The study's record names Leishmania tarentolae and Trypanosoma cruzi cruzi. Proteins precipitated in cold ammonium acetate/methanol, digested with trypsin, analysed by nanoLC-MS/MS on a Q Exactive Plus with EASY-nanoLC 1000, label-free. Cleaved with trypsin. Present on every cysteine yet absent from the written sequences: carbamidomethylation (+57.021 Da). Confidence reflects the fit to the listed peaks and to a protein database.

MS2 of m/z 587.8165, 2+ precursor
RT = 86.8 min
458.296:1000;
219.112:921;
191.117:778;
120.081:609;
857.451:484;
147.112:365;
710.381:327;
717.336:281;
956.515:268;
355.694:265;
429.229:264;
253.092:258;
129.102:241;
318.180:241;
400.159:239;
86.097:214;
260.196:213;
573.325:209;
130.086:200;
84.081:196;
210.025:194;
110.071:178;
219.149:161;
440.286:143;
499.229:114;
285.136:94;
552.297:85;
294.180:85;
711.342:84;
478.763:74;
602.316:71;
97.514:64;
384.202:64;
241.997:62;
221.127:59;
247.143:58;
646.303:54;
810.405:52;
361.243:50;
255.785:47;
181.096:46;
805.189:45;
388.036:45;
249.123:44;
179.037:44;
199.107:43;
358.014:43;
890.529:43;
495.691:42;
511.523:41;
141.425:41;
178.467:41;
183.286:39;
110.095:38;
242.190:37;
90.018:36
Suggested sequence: AFVFHDPTLK (prob. 99%)
Mass error: +0.2 ppm
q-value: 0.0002
Order not shown by the fragments: none
Annotation: y4 (458.296); b2 (219.112); a2 (191.117); imm(F) (120.081); y7 (857.451); y1 (147.112); y6 (710.381); b6 (717.336); y8 (956.515); y6(2+) (355.694); y7(2+) (429.229); internal HD (253.092); y1-H2O (129.102); b3 (318.180); internal FHD (400.159); imm(L/I) (86.097); y2 (260.196); y5 (573.325); y1-NH3 (130.086); imm(K-NH3) (84.081); imm(H) (110.071); internal FV-CO (219.149); y4-H2O (440.286); internal VFHD (499.229); internal FH (285.136); y9(2+) (552.297); y8(2+) (478.763); internal VFH (384.202); internal FV (247.143); y3 (361.243); internal PT-H2O (181.096); internal PT (199.107)